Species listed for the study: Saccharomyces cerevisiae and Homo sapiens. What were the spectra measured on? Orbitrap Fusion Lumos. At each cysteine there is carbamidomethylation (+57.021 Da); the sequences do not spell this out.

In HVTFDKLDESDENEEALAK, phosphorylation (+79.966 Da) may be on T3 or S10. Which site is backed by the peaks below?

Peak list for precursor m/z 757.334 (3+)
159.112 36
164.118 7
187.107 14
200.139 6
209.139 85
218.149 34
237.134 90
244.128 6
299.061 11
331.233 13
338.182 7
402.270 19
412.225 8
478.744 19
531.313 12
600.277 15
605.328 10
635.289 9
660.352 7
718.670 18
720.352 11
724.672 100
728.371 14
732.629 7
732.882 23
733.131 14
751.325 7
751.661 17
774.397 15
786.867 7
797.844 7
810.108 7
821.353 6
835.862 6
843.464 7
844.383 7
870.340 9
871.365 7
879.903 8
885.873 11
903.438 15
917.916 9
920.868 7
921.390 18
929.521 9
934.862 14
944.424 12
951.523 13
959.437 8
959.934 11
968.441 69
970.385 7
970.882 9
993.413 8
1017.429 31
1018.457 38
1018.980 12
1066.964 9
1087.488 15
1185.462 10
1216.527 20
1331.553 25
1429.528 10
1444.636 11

Assigned site S10: HVTFDKLDES[+79.9663]DENEEALAK. The modification must be on S10, not on T3, to fit b8^2 at 478.744, b5 at 600.277 and b6 at 728.371.

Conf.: very strong
Peak identities: 200.139 (y2-H2O) | 209.139 (a2) | 218.149 (y2) | 237.134 (b2) | 244.128 (int DK) | 331.233 (y3) | 338.182 (b3) | 402.270 (y4) | 412.225 (b7-H2O^2) | 478.744 (b8^2) | 531.313 (y5) | 600.277 (b5) | 635.289 (b11-H3PO4^2) | 660.352 (y6) | 724.672 (precursor-H3PO4^3) | 728.371 (b6) | 751.325 (precursor-H2O^3) | 751.661 (precursor-NH3^3) | 774.397 (y7) | 786.867 (y14-H3PO4^2) | 821.353 (b14-H3PO4^2) | 835.862 (y14^2) | 844.383 (y15-H3PO4^2) | 870.340 (b14^2) | 885.873 (b15-H3PO4^2) | 903.438 (y8) | 917.916 (y16-H3PO4^2) | 921.390 (b16-H3PO4^2) | 934.862 (b15^2) | 968.441 (y17-H3PO4^2) | 970.385 (b16^2) | 970.882 (b16^2+i) | 1017.429 (y17^2) | 1018.457 (y9) | 1066.964 (y18^2) | 1087.488 (y10-H3PO4) | 1185.462 (y10) | 1216.527 (y11-H3PO4) | 1331.553 (y12-H3PO4) | 1429.528 (y12) | 1444.636 (y13-H3PO4)